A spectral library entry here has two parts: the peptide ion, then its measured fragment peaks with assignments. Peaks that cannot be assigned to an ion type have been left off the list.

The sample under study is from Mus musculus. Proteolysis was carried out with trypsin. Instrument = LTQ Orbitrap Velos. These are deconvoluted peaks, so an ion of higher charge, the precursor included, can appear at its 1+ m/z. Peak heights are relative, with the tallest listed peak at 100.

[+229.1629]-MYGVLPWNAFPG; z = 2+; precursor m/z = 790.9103
120.082	12	imm. F
158.093	2	internal NA-CO
159.092	2	imm. W
173.093	72	y2
186.089	2	internal NA
230.172	7	cleaved tag
256.146	10	internal PW-CO
284.141	15	internal PW
301.132	3	internal WN
320.161	3	y3
333.221	2	a1
361.215	7	b1
398.185	29	internal PWN
469.223	14	internal PWNA
524.280	5	b2
581.300	20	b3
652.374	16	a4
680.368	74	b4
765.459	9	a5
793.455	100	b5
1076.592	2	b7
1190.629	8	b8
1408.756	3	b10
Reliability: very strong, 99%

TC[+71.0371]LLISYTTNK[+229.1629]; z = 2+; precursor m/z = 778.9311
136.075	6	imm. Y
199.181	11	internal LL-CO
223.109	6	internal SY-CO
227.176	14	internal LL
230.170	61	cleaved tag
248.107	57	a2
251.101	5	internal SY
260.143	10	internal C[+71.0371]L-CO
276.101	100	b2
288.139	11	internal C[+71.0371]L
376.276	27	y1
389.186	76	b3
401.219	7	internal C[+71.0371]LL
490.319	28	y2
502.268	13	b4
591.366	38	y3
692.415	46	y4
855.477	36	y5
924.504	6	y6-H2O
925.505	7	y6-H2O+i
942.512	99	y6
1055.594	34	y7
1168.680	9	y8
Reliability: very strong, 99%

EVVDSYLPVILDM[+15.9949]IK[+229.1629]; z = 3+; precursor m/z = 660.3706
136.076	24	imm. Y
169.134	23	internal PV-CO
197.129	29	internal PV
201.124	69	a2
215.103	11	internal VD
229.119	40	b2
230.170	7	cleaved tag
263.070	11	internal DM[+15.9949]
310.177	8	b3-H2O
310.212	20	internal LPV
342.203	6	internal ILD
348.121	16	internal DSY-H2O
366.130	12	internal DSY
376.158	9	internal LDM[+15.9949]
376.277	100	y1
425.205	7	b4-H2O
479.215	13	internal DSYL
489.361	53	y2
538.325	15	internal PVILD
572.400	21	y3-CH4SO
636.397	28	y3
675.296	11	b6-H2O
687.427	42	y4-CH4SO
693.306	13	b6
751.425	61	y4
788.383	12	b7-H2O
806.397	31	b7
864.510	37	y5
913.592	14	y6-CH4SO
977.598	22	y6
1109.722	8	y8-CH4SO
1173.719	47	y8
Reliability: very strong, 99%

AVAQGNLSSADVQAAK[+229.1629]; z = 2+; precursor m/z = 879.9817
101.071	25	imm. Q
143.118	78	a2
171.113	81	b2
172.072	12	internal GN
186.089	14	internal QG
200.104	57	internal AQ
228.135	14	internal NL
230.171	48	cleaved tag
242.151	24	b3
257.125	20	internal AQG
274.106	11	internal SAD
285.155	19	internal GNL
300.131	26	internal QGN
371.168	16	internal AQGN
376.277	81	y1
447.314	68	y2
518.352	100	y3
524.248	10	b6-NH3
629.383	12	y4-NH3
646.410	83	y4
745.480	68	y5
860.509	36	y6
931.546	35	y7
1018.577	73	y8
1105.607	98	y9
1218.695	17	y10
1389.756	20	y12
Reliability: very strong, 99%

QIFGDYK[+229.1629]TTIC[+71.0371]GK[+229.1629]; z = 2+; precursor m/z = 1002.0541
120.081	15	imm. F
214.155	52	a2
230.170	100	cleaved tag
242.151	16	b2
320.126	10	internal FGD
376.275	12	y1
433.298	25	y2
607.343	55	y3
720.429	12	y4
721.927	31	y8^2
821.472	18	y5
922.523	26	y6
993.551	14	parent-NH3^2
1064.580	9	b7-NH3
1081.585	17	b7
1182.629	8	b8
1396.771	8	b10
1761.971	15	y11
2003.100	28	parent
Reliability: very strong, 99%

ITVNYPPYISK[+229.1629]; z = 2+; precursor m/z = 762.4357
136.077	10	imm. Y
173.131	4	internal TV-CO
187.145	11	a2
197.131	9	b2-H2O
201.124	6	internal TV
214.120	10	internal VN
215.141	27	b2
230.172	9	cleaved tag
233.130	9	internal YP-CO
250.120	9	internal NY-CO
261.126	11	internal YP
278.115	8	internal NY
296.200	11	b3-H2O
315.170	13	internal TVN
358.181	7	internal YPP
376.282	7	y1
418.763	7	y5^2
428.252	5	b4
463.312	27	y2
576.398	20	y3
739.465	10	y4
836.515	46	y5
933.569	100	y6
Reliability: very strong, 99%